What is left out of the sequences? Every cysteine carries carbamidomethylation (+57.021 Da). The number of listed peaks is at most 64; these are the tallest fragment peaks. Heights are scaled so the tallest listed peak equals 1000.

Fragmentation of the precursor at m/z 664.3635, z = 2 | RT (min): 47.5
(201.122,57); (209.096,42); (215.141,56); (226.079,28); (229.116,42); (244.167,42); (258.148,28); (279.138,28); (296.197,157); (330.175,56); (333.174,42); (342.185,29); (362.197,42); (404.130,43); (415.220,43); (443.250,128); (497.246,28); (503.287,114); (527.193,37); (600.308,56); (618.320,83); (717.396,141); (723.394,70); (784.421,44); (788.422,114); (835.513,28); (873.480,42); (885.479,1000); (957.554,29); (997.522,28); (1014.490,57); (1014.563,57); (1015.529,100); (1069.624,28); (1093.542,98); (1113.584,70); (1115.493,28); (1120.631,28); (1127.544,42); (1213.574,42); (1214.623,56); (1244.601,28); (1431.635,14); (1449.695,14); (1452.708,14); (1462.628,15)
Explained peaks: 503.29 (y5); 618.32 (y6); 717.40 (y7); 788.42 (y8); 885.48 (y9); 1113.58 (y11); 1214.62 (y12); 215.14 (b2); 443.25 (b4); 600.31 (y6-H2O); 296.20 (b3-H2O); 201.12 (int TV); 229.12 (int VE)
Proposed peptide: LTVEPAVDASGIR - confident
Modifications: none; Mass error: -1.4 ppm; Bond coverage: 7 of 12; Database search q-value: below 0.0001

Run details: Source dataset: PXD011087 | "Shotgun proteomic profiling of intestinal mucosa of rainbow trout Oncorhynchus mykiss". Sample species: Oncorhynchus mykiss. Conditions of this sample: material: posterior intestinal mucosa; treatment: Yersinia ruckeri biotype 1 (CSF007-82) bath exposure; time: 3 days post exposure; extract: FASP tryptic digest. Proteins were digested with trypsin. The instrument in this experiment was TripleTOF 5600.